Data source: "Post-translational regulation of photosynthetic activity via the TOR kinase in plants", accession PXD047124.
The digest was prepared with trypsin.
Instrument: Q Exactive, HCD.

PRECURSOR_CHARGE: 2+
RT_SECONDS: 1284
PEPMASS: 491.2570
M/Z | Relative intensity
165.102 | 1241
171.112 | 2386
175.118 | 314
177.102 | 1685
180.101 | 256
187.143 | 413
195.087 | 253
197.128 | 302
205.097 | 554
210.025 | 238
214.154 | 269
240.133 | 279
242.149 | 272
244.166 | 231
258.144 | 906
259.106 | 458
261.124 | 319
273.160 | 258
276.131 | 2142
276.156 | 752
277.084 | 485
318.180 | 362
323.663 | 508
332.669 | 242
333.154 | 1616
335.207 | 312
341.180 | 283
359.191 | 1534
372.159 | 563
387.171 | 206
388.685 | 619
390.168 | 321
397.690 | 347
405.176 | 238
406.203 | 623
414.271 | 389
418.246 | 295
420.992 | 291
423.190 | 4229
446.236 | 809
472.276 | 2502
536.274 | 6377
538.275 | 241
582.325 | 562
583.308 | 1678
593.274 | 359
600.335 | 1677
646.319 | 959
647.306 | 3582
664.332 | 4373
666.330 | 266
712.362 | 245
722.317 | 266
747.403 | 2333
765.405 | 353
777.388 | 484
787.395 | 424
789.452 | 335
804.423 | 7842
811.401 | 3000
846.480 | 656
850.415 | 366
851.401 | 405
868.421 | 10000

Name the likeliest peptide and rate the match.
LGFQIM[Oxidation]EK
Estimated confidence: 0.99

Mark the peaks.
y2 = 276.156, y3 = 423.190, y4 = 536.274, y5 = 664.332, y5++ = 332.669, y6 = 811.401, y6++ = 406.203, y7 = 868.421, b2 = 171.112, b3 = 318.180, b4 = 446.236, y2-H2O = 258.144, y3-CH4SO = 359.191, y3-H2O = 405.176, y4-CH4SO = 472.276, y5-CH4SO = 600.335, y5-H2O = 646.319, y5-NH3 = 647.306, y5-H2O++ = 323.663, y6-CH4SO = 747.403, y6-NH3++ = 397.690, y7-CH4SO = 804.423, y7-H2O = 850.415, y7-NH3 = 851.401, a4 = 418.246, int GF-CO = 177.102, int GF = 205.097, int QI-CO = 214.154, int QI = 242.149, int IM[Oxidation] = 261.124, int M[Oxidation]E = 277.084, int GFQ = 333.154, int IM[Oxidation]E-H2O = 372.159, int IM[Oxidation]E = 390.168